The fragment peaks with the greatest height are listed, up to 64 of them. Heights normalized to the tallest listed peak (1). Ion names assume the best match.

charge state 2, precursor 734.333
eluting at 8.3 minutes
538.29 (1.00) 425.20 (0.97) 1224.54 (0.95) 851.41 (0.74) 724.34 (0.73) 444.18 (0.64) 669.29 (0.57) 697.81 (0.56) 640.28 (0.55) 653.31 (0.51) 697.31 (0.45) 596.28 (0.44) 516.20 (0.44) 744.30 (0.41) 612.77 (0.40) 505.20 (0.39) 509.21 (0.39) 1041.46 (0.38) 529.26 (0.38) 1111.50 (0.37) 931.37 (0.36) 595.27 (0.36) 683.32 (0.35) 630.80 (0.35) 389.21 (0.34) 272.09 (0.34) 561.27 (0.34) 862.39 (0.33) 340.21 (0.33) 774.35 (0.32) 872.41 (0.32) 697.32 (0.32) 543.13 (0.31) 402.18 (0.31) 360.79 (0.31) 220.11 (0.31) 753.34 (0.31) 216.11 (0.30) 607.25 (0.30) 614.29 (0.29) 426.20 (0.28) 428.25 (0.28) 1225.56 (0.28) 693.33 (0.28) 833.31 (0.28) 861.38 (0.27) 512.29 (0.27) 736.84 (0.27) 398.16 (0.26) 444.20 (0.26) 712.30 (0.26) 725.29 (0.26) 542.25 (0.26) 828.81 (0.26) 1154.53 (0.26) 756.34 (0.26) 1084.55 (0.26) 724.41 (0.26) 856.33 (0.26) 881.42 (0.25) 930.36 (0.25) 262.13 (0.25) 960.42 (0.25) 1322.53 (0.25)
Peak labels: 216.11 [a1], 425.20 [y3], 444.18 [b3], 538.29 [y4], 607.25 [b4], 612.77 [y10^2+], 653.31 [y5], 724.34 [y6], 744.30 [b5], 930.36 [b7], 1224.54 [y10]
Candidates: {"[+57.0215]-WAEYHADIYDK": "very likely, 90%"}
Modifications: carbamidomethylation on the N-terminus | Elemental formula: C68H90N16O21 | Calculated mass: 1466.6466 Da | Share of listed intensity explained: 27% | Backbone bonds with an ion: 7 of 10 | Source protein: 14 kDa phosphohistidine phosphatase (Phpt1, Q9DAK9) | Species: Mus musculus | Stretches of unproven order: A2-E3, Y9-K11

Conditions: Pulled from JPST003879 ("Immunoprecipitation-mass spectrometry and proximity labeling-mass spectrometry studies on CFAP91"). This one is from Mus musculus. The sample: method: nanoLC-MS/MS, timsTOF Pro. Digestion protease: trypsin.